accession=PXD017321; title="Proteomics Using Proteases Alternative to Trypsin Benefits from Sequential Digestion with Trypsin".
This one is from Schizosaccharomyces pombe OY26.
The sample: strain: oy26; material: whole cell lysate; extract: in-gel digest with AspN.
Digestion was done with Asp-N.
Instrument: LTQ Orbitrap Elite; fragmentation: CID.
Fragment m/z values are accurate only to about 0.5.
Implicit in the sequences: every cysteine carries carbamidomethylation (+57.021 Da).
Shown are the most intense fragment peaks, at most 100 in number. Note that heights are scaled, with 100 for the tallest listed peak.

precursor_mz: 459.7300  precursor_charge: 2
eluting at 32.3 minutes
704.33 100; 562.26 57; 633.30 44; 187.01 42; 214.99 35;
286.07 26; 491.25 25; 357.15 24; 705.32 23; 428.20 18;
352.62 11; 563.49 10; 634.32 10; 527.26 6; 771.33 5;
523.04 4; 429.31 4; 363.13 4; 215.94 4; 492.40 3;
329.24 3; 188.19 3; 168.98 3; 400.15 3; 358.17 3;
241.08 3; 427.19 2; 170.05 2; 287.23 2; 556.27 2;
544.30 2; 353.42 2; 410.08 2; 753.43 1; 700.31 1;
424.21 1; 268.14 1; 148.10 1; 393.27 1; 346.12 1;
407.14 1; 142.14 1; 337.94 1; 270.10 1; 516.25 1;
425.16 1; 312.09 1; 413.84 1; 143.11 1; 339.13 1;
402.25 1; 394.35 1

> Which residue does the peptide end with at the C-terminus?
Glutamate [E].

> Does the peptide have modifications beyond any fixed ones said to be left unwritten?
Nope.

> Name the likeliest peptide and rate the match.
DVAAAKSGAE (0.99)

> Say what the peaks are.
187.01 a2, 214.99 b2, 286.07 b3, 329.24 a4, 352.62 y8++, 357.15 b4, 358.17 b4 isotope, 363.13 y4, 400.15 a5, 428.20 b5, 429.31 b5 isotope, 491.25 y5, 492.40 y5 isotope, 562.26 y6, 633.30 y7, 634.32 y7 isotope, 704.33 y8, 705.32 y8 isotope, 771.33 b9

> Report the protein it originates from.
Reticulon-like protein 1 (rtn1, P53694), residues 19 to 28.